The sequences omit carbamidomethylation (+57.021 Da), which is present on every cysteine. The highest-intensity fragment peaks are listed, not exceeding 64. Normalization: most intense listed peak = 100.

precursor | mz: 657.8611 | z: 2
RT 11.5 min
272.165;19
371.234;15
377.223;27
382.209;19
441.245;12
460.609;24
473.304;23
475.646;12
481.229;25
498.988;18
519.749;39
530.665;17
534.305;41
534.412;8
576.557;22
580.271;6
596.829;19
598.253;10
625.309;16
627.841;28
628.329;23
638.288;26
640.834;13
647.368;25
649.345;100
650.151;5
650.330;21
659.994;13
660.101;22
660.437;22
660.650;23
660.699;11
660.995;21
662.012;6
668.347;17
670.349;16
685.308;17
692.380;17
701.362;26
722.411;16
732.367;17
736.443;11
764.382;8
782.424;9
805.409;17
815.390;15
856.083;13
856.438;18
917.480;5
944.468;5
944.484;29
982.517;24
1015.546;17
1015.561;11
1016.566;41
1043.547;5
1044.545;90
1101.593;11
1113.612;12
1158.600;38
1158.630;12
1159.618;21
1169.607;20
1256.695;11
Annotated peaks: [(272.165, "y2"), (371.234, "y3"), (534.305, "y4"), (647.368, "y5"), (1101.593, "y9"), (1158.630, "y10"), (668.347, "b6"), (944.484, "b8"), (1043.547, "b9"), (650.330, "b6-H2O"), (764.382, "b7-NH3"), (382.209, "b7-H2O++"), (1015.561, "a9"), (649.345, "precursor-NH3++")]
Top hit: RGPQQTLYVPR
Assignment confidence: 0.99
Mods: none
Molecular formula: C58H95N19O16
Monoisotopic mass: 1313.7204 Da
Backbone bonds with an ion: 6 of 10
Neutral mass: 1313.708 Da

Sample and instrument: The sample: organism: Macaca fascicularis; material: sperm. Enzyme: trypsin. The mass spectrometer was timsTOF Pro.